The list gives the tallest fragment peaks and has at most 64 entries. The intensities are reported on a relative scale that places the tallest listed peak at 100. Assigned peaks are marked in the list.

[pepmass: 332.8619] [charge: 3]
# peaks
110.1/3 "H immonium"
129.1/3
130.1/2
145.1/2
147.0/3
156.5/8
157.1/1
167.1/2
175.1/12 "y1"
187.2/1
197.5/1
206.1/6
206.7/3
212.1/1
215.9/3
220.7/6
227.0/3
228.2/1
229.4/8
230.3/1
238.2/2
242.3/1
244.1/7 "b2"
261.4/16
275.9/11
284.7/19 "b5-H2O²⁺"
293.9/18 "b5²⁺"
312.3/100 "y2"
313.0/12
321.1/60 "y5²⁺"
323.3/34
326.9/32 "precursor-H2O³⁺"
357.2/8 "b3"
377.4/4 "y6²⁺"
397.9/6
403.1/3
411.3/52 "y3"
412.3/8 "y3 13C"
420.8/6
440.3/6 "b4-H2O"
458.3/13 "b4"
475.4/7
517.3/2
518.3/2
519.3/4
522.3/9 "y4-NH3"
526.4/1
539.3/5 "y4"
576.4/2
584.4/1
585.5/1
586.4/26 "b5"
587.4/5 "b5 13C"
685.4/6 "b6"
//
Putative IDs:
1. SRITQVHR | near certain
Modifications: none
Calculated mass: 995.5625 Da
Error: +1.4 ppm
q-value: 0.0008
From protein: Proline dipeptidase (NWMN_1434, A0A0H3KCW8)
Protein's organism: Staphylococcus aureus
Order not shown by the fragments: S1-R2

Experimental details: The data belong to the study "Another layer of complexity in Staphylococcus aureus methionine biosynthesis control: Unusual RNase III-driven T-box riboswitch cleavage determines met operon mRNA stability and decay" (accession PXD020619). Organism: Staphylococcus aureus subsp. aureus str. Newman. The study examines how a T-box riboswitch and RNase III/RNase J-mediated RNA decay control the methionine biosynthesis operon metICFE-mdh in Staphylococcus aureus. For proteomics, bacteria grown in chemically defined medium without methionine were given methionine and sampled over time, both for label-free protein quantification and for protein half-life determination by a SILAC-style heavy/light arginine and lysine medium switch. Recorded for this sample: strain: Newman; material: cells; medium: chemically defined medium without methionine; treatment: methionine addition after methionine deprivation; dose: 10 mM methionine. Digestion was done with trypsin. Fragment tolerance: 0.5 m/z.